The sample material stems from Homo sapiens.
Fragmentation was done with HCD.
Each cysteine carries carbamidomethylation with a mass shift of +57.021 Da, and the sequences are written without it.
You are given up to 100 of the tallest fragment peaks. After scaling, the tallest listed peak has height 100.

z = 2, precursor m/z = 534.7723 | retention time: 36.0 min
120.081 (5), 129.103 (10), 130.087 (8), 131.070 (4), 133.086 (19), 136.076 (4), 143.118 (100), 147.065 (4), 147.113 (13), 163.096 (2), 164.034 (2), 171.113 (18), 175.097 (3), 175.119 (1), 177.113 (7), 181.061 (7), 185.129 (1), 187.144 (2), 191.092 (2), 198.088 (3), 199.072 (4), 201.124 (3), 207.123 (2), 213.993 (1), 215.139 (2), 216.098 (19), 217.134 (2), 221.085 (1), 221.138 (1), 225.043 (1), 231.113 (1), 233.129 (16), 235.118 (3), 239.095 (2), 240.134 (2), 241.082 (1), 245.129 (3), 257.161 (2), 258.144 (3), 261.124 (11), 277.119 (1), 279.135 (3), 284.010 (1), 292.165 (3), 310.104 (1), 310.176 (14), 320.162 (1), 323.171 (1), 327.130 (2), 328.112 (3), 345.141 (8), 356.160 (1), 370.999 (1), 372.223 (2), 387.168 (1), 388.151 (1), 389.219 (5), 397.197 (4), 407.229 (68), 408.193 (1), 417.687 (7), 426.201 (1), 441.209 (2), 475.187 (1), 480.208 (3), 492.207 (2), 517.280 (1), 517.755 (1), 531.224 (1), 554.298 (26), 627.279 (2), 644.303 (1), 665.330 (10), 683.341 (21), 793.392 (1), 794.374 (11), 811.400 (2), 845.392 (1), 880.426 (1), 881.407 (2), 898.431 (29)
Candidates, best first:
1. GISQEFPYK (prob. 99%)
Modified residues: none
Precursor mass error: +1.2 ppm
Protein match: Aryl hydrocarbon receptor (AHR, P35869)
Location: 680-688
Residues whose order the peaks leave open: G1-I2
Fragment assignments:
| m/z | ion |
|---|---|
| 143.118 | a2 |
| 407.229 | y3 |
| 898.431 | y7 |
| 554.298 | y4 |
| 683.341 | y5 |
| 216.098 | internal SQ |
| 171.113 | b2 |
| 233.129 | internal PY-CO |
| 310.176 | y2 |
| 147.113 | y1 |
| 261.124 | internal PY |
| 794.374 | y6-NH3 |
| 665.330 | y5-H2O |
| 129.103 | y1-H2O |
| 130.087 | y1-NH3 |
| 345.141 | internal SQE |
| 389.219 | y3-H2O |
| 120.081 | immonium F |
| 136.076 | immonium Y |
| 397.197 | y6-H2O++ |
| 258.144 | b3 |
| 198.088 | internal SQ-H2O |
| 292.165 | y2-H2O |
| 245.129 | internal FP |
| 201.124 | internal IS |
| 811.400 | y6 |
| 217.134 | internal FP-CO |
| 441.209 | y7-NH3++ |
| 327.130 | internal SQE-H2O |
| 492.207 | internal SQEF |
| 240.134 | b3-H2O |
| 881.407 | y7-NH3 |
| 644.303 | b6-H2O |
| 880.426 | y7-H2O |
| 793.392 | y6-H2O |
| 408.193 | internal FPY |
| 277.119 | internal EF |